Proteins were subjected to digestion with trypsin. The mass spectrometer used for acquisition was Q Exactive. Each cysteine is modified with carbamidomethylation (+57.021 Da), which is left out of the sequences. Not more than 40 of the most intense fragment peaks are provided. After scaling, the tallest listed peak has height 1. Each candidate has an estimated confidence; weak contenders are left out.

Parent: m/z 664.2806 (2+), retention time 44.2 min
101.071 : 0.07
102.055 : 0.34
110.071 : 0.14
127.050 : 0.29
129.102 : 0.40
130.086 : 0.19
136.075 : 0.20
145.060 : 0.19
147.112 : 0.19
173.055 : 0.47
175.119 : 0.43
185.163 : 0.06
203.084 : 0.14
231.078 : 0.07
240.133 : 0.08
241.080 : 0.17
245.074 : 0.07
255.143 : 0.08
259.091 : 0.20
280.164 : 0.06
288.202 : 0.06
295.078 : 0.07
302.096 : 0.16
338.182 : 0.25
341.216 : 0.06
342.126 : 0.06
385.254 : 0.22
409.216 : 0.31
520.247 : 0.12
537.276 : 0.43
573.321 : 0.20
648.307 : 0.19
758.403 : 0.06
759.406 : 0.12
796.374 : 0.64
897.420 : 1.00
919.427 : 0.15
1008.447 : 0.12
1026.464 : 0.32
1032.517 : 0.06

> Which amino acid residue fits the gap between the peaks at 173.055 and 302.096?
The spacing comes out at 129.041. That corresponds to glutamate (E), residue mass 129.043.

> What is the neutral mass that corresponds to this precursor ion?
With 1.00728 as the proton mass, (m/z − 1.00728) × 2 = 1326.547 Da.

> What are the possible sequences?
GDEETMQQAYR
How sure: very high, 99%

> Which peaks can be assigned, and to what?
y1	175.119
y2	338.182
y3	409.216
y4	537.276
y6	796.374
y7	897.420
y8	1026.464
b2	173.055
b3	302.096
y4-NH3	520.247
y5-NH3	648.307
y8-H2O	1008.447
a2	145.060
int(EE-H2O)	241.080
int(DE)	245.074
int(EE)	259.091
Q immonium	101.071
E immonium	102.055
Y immonium	136.075

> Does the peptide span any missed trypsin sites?
None.

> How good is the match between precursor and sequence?
Since the calculated m/z is 664.2828, the error works out to -3.3 ppm.

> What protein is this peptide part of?
GlmS (MEDL_32491, A0A8S3SLR8), residues 101 to 111.

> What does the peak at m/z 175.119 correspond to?
The identity of the m/z 175.119 peak is y1: the last residue (R), charge 1+.